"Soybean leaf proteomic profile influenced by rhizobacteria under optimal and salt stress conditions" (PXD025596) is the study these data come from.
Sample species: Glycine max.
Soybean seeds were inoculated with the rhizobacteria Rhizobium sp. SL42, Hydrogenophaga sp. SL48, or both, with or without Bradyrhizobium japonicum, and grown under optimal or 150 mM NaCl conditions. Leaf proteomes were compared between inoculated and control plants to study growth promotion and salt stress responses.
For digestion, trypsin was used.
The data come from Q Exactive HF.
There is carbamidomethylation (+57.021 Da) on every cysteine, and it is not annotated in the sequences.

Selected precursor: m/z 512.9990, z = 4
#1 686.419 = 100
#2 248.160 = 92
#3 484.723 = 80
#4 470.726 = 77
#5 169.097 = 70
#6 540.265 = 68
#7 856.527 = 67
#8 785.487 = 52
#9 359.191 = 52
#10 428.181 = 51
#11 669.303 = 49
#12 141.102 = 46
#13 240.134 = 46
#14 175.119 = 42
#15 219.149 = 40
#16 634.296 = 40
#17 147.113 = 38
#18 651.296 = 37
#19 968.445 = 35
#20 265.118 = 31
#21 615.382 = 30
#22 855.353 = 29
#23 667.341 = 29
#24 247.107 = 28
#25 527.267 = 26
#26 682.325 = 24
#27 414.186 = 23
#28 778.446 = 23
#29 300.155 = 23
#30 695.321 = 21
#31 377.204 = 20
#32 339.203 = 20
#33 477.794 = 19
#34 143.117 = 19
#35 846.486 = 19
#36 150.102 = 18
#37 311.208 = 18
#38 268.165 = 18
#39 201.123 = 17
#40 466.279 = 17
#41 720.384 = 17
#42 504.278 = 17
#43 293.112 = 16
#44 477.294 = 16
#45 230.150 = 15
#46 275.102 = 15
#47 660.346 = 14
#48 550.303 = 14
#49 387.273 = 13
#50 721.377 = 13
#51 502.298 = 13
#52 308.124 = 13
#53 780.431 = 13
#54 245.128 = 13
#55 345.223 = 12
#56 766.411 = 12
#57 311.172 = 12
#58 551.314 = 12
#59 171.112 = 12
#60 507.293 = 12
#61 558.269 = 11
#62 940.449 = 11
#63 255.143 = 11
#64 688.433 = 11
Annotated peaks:
147.113 y1 +K
248.160 y2 +T
377.204 y3 +E
540.265 y4 +Y
669.303 y5 +E
308.124 b3 +SGY
558.269 b5 +IH
695.321 b6 +H
855.353 b7 +C
428.181 b7++
968.445 b8 +L
484.723 b8++
634.296 b11++ +IEG
230.150 y2-H2O
359.191 y3-H2O
651.296 y5-H2O
940.449 a8
300.155 int(IEG)
Call: SGYIHHCLIEGLEYETK
P(correct): 0.99
Elemental formula: C91H137N23O29S; Calculated mass: 2047.9673 Da; Precursor mass error: -0.2 ppm; Bonds covered: 11 of 16; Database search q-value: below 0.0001; Taxon: Glycine max; Measured neutral mass: 2047.967 Da; Order not fixed by the main ion series: S1-Y3, I4-H5, I9-G11
Further peaks fit a co-eluting peptide: APAVAIDVLR/2 at m/z 512.81, with b2 169.097, y1 175.119, b3 240.134, b4 339.203, y3 387.273, y4 502.298, y5 615.382, y6 686.419, y7 785.487, y8 856.527